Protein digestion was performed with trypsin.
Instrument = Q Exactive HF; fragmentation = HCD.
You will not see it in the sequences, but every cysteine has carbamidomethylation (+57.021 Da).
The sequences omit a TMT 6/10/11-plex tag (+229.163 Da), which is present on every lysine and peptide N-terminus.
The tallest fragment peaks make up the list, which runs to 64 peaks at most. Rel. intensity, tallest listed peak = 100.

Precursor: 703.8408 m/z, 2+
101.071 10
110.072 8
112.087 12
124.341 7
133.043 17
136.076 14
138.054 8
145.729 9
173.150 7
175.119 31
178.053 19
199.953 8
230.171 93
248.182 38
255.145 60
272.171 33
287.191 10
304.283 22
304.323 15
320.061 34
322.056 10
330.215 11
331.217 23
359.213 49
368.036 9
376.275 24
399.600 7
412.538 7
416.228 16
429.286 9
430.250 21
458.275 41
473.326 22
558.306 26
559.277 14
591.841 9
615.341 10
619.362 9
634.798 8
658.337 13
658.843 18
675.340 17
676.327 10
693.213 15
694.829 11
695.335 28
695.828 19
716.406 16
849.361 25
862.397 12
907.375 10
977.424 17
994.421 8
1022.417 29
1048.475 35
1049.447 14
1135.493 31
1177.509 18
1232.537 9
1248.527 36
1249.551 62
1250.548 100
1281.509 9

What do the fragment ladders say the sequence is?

Converting the precursor at m/z 703.8408 (2+) to neutral mass gives 1405.667 Da.

Starting from water plus a proton (19.018), the y series reads from the C-terminus:
y1 175.119: +156.101 = R
y2 272.171: +97.052 = P
y? 849.361: +577.190 = an open gap
y? 977.424: +128.063 = Q
y? 1048.475: +71.051 = A
From the last y ion to the intact peptide (MH+): 358.20 = E with the terminal +229.16

b-ion series, N-terminus onward, starting at 1.007 (a proton):
b1 359.213: +358.206 = E with the terminal +229.16
b2 430.250: +71.037 = A
b3 558.306: +128.056 = Q
b4 615.341: +57.035 = G
b6 862.397: +247.056 = a gap that could be C(+57.02) + S
b7 1022.417: +160.020 = C(+57.02)
b8 1135.493: +113.076 = L/I
b9 1232.537: +97.044 = P
From the last b ion up to MH+ less water: 156.13 = R

What the steps support is EAQG(247.056 Da)CLPR; they leave the rest open. Read L as L or I.

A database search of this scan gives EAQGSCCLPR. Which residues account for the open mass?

247.056 Da is SC[Carbamidomethyl], whose residues add up to 247.063.
Its calculated mass is 1405.665 Da, and the precursor gives 1405.667.

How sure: 0.99
Annotated peaks: 230.171 = cleaved tag, 255.145 = y2-NH3, 359.213 = b1, 1048.475 = y9, 272.171 = y2, 1135.493 = b8, 175.119 = y1, 1022.417 = b7, 695.335 = parent-NH3 2+, 558.306 = b3, 849.361 = y7, 331.217 = a1, 430.250 = b2, 977.424 = y8, 133.043 = C(cam) immonium, 112.087 = R-NH3 immonium, 862.397 = b6, 694.829 = parent-H2O 2+, 101.071 = Q immonium, 615.341 = b4, 1232.537 = b9, 994.421 = a7